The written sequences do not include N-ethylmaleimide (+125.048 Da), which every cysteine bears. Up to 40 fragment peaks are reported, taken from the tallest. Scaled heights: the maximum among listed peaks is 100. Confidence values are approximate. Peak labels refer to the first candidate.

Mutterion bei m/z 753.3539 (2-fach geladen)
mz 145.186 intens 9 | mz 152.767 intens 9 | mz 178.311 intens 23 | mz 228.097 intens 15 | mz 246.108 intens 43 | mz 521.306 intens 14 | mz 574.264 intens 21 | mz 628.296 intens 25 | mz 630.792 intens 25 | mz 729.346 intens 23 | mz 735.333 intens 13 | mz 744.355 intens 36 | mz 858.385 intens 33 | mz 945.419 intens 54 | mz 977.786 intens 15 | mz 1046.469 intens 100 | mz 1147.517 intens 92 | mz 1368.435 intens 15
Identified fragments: y5 = 628.296 | y6 = 729.346 | y7 = 858.385 | y8 = 945.419 | y9 = 1046.469 | y10 = 1147.517 | y10++ = 574.264 | y11++ = 630.792 | b3 = 246.108 | b3-H2O = 228.097 | prec-H2O++ = 744.355
ID: SGTLTTSETAHNMR
Reliability: 0.99
Competing matches: none found
Modified residues: none
Theoretical neutral mass: 1504.6940 Da
Explained intensity: 83%
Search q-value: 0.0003

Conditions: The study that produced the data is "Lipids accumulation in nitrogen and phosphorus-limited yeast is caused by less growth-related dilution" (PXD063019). Organisms in this study: Yarrowia lipolytica and Rhodotorula toruloides. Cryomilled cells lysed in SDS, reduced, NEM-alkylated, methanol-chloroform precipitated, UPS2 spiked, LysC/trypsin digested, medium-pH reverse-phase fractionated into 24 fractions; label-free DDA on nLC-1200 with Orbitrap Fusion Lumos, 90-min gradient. Recorded for this sample: strain: IFO0880; material: cells; method: label-free data-dependent acquisition, Orbitrap Fusion Lumos. Proteolysis was carried out with trypsin. The peptide ions were fragmented by HCD.